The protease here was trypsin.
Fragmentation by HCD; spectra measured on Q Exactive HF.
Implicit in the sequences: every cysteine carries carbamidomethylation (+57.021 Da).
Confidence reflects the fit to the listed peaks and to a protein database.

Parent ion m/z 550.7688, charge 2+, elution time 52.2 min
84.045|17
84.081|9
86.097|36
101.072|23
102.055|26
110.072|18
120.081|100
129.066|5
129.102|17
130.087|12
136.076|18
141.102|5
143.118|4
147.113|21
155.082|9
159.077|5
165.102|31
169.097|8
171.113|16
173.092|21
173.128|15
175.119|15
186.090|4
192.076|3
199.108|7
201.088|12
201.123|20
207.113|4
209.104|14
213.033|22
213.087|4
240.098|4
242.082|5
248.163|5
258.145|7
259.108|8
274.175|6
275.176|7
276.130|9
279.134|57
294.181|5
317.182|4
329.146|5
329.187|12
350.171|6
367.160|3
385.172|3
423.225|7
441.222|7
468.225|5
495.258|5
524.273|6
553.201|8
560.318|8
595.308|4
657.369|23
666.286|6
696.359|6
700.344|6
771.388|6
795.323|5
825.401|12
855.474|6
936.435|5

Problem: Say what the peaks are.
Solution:
y1 +K 147.113
y3 +FE 423.225
y4 +T 524.273
y5 +A 595.308
y6 +T 696.359
y7 +E 825.401
y1-H2O 129.102
y1-NH3 130.087
y2-H2O 258.145
y8-NH3 936.435
y8-H2O²⁺ 468.225
b2-NH3 259.108
imm E-H2O 84.045
imm K-NH3 84.081
imm Q 101.072
imm E 102.055
imm F 120.081

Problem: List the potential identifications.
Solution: FQETATFEK (confidence 0.99)

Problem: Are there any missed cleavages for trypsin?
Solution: Missed cleavages: none.

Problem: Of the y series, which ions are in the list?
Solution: y1, y3, y4, y5, y6 and y7.